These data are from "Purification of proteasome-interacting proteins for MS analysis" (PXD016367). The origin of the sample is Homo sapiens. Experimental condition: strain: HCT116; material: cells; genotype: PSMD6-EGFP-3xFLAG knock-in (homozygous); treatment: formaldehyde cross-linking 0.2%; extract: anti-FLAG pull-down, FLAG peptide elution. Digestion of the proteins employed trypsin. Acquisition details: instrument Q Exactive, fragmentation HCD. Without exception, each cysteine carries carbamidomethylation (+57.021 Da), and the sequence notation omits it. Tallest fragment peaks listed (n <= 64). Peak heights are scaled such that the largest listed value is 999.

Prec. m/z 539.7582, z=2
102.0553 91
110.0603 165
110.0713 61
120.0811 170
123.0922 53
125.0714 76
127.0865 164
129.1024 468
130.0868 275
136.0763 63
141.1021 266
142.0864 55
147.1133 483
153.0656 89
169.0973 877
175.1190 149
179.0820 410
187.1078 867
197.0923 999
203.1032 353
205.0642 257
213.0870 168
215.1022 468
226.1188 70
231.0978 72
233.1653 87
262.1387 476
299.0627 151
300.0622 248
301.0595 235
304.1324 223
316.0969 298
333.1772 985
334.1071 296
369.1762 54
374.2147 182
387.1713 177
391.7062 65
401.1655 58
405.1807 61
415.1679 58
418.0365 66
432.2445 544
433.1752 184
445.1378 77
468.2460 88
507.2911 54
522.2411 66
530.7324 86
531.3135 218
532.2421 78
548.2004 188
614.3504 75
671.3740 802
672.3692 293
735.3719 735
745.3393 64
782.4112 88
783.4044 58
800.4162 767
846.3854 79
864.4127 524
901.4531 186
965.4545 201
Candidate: [Acetyl]-ATEGM[Oxidation]VVADK
P(correct): 90%
Chemical formula: C44H75N11O18S
Calculated mass: 1077.5012 Da
Precursor mass error: +0.6 ppm
Taxon: Homo sapiens
Residues the ladder does not order: none
Interpreted peaks: 197.0923 is b2-H2O, 333.1772 is y3, 187.1078 is a2, 671.3740 is y7-CH4SO, 800.4162 is y8-CH4SO, 735.3719 is y7, 432.2445 is y4, 864.4127 is y8, 147.1133 is y1, 262.1387 is y2, 129.1024 is y1-H2O, 215.1022 is b2, 203.1032 is int TE-CO, 316.0969 is int EGM[Oxidation]-H2O, 334.1071 is int EGM[Oxidation], 130.0868 is y1-NH3, 205.0642 is int GM[Oxidation], 304.1324 is int GM[Oxidation]V, 531.3135 is y5, 965.4545 is y9, 548.2004 is b5, 433.1752 is int EGM[Oxidation]V, 213.0870 is int TE-H2O, 102.0553 is Imm-E, 614.3504 is y6-CH4SO, 231.0978 is int TE, 401.1655 is b4